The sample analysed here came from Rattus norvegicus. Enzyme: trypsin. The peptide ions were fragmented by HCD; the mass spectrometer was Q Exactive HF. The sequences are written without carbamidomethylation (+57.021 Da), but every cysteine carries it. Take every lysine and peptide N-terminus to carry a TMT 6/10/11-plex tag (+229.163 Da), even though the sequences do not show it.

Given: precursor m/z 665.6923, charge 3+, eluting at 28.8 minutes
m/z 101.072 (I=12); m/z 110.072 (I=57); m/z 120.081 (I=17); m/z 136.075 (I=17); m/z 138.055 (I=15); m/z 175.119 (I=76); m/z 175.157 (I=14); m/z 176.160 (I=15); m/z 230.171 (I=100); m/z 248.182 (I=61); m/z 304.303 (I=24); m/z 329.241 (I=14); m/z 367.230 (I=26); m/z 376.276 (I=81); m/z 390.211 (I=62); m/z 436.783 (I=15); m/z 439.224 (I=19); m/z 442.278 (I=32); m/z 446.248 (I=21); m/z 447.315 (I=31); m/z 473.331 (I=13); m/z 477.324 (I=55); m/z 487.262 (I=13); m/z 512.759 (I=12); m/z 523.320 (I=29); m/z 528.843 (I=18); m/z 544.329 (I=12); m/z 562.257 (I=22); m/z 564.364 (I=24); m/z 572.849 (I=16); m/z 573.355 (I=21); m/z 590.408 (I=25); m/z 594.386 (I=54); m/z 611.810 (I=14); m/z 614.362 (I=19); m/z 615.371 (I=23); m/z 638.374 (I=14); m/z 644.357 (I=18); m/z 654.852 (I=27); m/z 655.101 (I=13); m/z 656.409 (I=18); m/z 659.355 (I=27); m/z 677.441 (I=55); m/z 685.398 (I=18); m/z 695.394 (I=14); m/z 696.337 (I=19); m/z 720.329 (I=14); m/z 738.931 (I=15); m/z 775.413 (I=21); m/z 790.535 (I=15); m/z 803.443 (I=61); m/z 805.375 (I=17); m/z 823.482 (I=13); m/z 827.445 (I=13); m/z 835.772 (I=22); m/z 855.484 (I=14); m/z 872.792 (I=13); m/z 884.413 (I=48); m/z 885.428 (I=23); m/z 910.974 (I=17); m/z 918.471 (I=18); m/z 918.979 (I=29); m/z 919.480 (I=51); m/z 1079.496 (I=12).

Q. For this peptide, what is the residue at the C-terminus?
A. Arginine, symbol R.

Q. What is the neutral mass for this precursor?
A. Using (m/z − 1.00728) × 3, the mass is 1994.055 Da.

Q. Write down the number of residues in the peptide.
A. Peptide length = 14 residues.

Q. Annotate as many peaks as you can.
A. 175.12 y(1) +R | 390.21 y(4) +GTG | 720.33 y(7) +NTD | 1079.50 y(10) +EVM | 775.41 y(12)²⁺ +KI | 446.25 b(2) +TD | 523.32 b(5)²⁺ +KIE | 572.85 b(6)²⁺ +V | 638.37 b(7)²⁺ +M | 695.39 b(8)²⁺ +N | 803.44 b(10)²⁺ +TD | 910.97 b(13)²⁺ +GTG | 230.17 whole tag | 573.36 b(6)²⁺ M+1

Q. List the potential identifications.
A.
#1 TDKIEVMNTDGTGR, 0.99

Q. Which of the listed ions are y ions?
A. y1, y4, y7, y10 and y12.

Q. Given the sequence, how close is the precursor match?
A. We calculate m/z 665.6909, so the error is +2.1 ppm.